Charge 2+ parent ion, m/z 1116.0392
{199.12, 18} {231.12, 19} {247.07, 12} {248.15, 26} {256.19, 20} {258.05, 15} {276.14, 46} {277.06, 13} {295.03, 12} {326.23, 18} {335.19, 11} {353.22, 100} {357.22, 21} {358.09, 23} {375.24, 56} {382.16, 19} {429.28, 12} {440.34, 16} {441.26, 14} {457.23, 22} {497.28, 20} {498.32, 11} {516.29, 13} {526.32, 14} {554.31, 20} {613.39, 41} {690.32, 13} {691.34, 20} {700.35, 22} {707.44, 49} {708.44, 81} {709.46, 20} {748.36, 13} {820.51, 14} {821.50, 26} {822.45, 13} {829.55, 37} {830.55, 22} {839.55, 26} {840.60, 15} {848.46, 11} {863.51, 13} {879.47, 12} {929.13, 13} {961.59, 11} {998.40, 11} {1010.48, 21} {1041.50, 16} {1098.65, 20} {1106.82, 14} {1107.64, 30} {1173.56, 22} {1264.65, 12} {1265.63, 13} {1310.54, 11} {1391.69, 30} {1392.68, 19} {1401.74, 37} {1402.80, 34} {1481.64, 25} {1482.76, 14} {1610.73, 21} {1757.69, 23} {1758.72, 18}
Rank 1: QFVVFEGNHYFYSPYPTK[Label:13C(6)15N(2)]
Confidence in the match: near certain
Formula: C103[13C]6H143N21[15N]2O28; Precursor mass error: +1.1 ppm; Explained intensity: 43%; Backbone bonds with an ion: 14 of 17; Protein: Dolichyl-diphosphooligosaccharide--protein glycosyltransferase subunit 1 (RPN1, P04843); Protein positions: 152-169; Organism: Homo sapiens; Precursor neutral mass: 2230.064 Da; Residues the ladder does not order: Q1-F2, G7-N8, T17-K18
What each peak is:
m/z 256.19: y2
m/z 353.22: y3
m/z 516.29: y4
m/z 613.39: y5
m/z 700.35: y6
m/z 863.51: y7
m/z 1010.48: y8
m/z 1173.56: y9
m/z 1310.54: y10
m/z 1481.64: y12
m/z 1610.73: y13
m/z 1757.69: y14
m/z 879.47: y14(2+)
m/z 929.13: y15(2+)
m/z 276.14: b2
m/z 375.24: b3
m/z 335.19: y3-H2O
m/z 258.05: b2-H2O
m/z 357.22: b3-H2O
m/z 358.09: b3-NH3
m/z 457.23: b4-NH3
m/z 1041.50: b9-NH3
m/z 248.15: a2
m/z 1482.76: y12 iso1
m/z 1758.72: y14 iso1

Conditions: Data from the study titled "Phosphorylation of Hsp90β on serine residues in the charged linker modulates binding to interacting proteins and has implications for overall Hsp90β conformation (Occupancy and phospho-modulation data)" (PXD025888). Species sampled: Homo sapiens. The peptides were measured on Orbitrap Fusion. Expect fragment mass errors of up to 0.5 m/z.